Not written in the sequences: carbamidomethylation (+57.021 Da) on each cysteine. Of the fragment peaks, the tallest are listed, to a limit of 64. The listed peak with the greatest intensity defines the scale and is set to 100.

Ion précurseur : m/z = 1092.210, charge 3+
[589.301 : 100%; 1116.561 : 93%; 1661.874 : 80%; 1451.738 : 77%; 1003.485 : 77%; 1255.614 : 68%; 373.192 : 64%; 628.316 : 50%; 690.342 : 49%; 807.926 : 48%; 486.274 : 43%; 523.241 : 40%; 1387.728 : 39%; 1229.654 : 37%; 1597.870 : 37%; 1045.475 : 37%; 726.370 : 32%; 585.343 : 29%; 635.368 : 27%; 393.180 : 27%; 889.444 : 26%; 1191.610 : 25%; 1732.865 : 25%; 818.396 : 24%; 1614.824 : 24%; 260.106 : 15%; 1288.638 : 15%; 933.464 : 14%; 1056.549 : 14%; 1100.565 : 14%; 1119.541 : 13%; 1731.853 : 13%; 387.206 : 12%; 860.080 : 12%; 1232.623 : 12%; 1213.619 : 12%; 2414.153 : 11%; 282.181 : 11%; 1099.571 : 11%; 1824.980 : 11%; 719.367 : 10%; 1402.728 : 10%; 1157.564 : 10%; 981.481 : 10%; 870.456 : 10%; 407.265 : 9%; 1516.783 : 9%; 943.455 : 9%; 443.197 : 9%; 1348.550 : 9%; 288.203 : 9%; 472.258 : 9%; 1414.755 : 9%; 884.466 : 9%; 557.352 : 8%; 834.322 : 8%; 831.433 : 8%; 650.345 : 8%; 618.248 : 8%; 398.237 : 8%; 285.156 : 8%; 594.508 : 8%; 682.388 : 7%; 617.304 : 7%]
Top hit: VCLIVIDGWGVSEDPYGNAILNAQTPVMDK
Assignment confidence: very high, 99%
Mods: only the fixed ones | Molecular formula: C145H228N36O46S2 | Monoisotopic mass: 3273.6050 Da | Intensity explained: 47% | Backbone bonds with an ion: 15 of 29 | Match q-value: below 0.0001 | Source protein: 2,3-bisphosphoglycerate-independent phosphoglycerate mutase (ipgm-1, G5EFZ1) | Position in protein: 31-60 | Observed mass: 3273.608 Da | Order not fixed by the main ion series: V1-C2, I6-W9, G10-D14, P15-G17, N18-A19, P26-V27, M28-K30
Matched peaks: y5 589.301 | y10 1116.561 | y27++ 1451.738 | y9 1003.485 | b3 373.192 | y6 690.342 | b4 486.274 | y11 1229.654 | b5 585.343 | y3 393.180 | y8 889.444 | y16 isotope 1732.865 | y7 818.396 | b2 260.106 | b9 1056.549 | y16 1731.853 | internal CLI 387.206 | internal PVMD 443.197 | y13 1414.755

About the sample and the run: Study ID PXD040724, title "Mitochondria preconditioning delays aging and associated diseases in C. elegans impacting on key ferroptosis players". Sample organism: Caenorhabditis elegans. Sample details: material: whole worms; extract: tryptic digest of worm lysate. enzyme=trypsin. For these measurements the instrument was Q Exactive.